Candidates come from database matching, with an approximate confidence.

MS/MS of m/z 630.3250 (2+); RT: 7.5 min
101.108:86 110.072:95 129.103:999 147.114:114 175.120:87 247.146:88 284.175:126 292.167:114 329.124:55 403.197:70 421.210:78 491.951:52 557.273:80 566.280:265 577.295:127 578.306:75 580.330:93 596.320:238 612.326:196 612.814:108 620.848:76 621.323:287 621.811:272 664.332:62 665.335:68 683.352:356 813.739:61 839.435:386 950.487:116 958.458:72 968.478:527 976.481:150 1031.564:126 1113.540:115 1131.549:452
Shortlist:
1. KYEGVSPAGSHK - near certain, 99%
Mods: none | Precursor error: +3.8 ppm | Cleavages seen: 7 of 11 | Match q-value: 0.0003 | Neutral mass: 1258.635 Da | Order not fixed by the main ion series: G4-V5, P7-S10
Ions assigned: 101.108 a1 | 110.072 imm H | 129.103 y1-H2O | 147.114 y1 | 284.175 y2 | 292.167 b2 | 403.197 b3-H2O | 421.210 b3 | 557.273 b11 2+ | 566.280 y11 2+ | 577.295 b5 | 578.306 y6-H2O | 596.320 y6 | 621.323 p-H2O 2+ | 621.811 p-NH3 2+ | 664.332 b6 | 665.335 y7-H2O | 683.352 y7 | 839.435 y9 | 968.478 y10 | 976.481 b10 | 1113.540 b11 | 1131.549 y11

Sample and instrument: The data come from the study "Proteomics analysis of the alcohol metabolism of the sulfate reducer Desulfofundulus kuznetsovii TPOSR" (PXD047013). Organism(s): Desulfofundulus sp. TPOSR. Recorded for this sample: strain: TPOSR (DSM 110707); genome: GCF_011393055.1; material: cells; treatment: lactate (20 mM) as electron donor; time: mid-exponential phase. The proteins were cleaved with trypsin. Acquired on Orbitrap Exploris 480 with HCD.